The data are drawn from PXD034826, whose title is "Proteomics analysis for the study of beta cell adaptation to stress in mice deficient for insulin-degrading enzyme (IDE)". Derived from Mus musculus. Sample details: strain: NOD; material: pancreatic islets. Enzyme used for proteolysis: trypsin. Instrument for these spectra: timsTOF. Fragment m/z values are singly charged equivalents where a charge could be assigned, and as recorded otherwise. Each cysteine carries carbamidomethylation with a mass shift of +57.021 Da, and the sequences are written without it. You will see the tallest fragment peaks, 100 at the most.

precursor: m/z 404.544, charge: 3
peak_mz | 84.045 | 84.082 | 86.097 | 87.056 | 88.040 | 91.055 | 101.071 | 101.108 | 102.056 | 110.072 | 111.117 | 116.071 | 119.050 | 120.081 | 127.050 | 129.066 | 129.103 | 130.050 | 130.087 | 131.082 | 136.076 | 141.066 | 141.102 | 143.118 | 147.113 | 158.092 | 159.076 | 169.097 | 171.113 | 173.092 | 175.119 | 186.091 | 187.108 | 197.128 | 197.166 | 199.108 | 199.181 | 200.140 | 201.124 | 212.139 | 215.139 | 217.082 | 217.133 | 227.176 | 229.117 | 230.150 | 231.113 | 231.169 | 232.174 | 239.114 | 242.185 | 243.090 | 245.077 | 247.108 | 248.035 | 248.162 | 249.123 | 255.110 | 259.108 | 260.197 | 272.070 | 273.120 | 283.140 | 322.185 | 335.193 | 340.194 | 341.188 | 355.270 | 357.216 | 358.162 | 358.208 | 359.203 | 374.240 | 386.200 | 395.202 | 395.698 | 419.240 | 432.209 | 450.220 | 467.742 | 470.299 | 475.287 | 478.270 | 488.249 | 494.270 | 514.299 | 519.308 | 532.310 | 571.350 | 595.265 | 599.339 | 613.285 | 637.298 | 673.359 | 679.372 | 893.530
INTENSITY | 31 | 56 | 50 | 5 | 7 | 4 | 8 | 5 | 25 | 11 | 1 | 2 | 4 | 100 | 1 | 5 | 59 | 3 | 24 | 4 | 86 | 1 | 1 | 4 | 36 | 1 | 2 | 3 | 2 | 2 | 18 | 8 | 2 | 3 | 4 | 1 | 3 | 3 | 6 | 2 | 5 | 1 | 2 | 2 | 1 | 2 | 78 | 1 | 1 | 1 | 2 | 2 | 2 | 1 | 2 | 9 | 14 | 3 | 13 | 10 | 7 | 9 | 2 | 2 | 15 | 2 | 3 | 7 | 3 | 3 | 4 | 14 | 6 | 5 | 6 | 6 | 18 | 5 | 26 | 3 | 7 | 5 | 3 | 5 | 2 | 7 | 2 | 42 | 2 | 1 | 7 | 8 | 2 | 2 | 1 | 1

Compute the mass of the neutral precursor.
1210.610 Da = 3 × (m/z − 1.00728).

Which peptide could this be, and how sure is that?
KLIDEYDSTK
How sure: high, 99%
Competing matches: n/a

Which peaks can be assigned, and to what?
84.045,immonium E-H2O
84.082,immonium K-NH3
86.097,immonium L/I
88.040,immonium D
101.108,a1
102.056,immonium E
116.071,y2-NH3^2+
129.103,y1-H2O
130.087,y1-NH3
136.076,immonium Y
147.113,y1
230.150,y2-H2O
242.185,b2
248.162,y2
335.193,y3
355.270,b3
358.162,int IDE
432.209,y4-H2O
450.220,y4
470.299,b4
571.350,a5
599.339,b5
613.285,y5

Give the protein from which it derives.
Secretogranin-3 (Scg3, P47867), residues 118 to 127.

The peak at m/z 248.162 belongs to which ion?
Ion: y2. m/z: 248.162. Corresponds to the last 2 residues (TK), charge 1+.

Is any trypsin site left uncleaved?
The enzyme failed to cut after K1, giving a count of 1.

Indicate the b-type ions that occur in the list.
b2, b3, b4 and b5.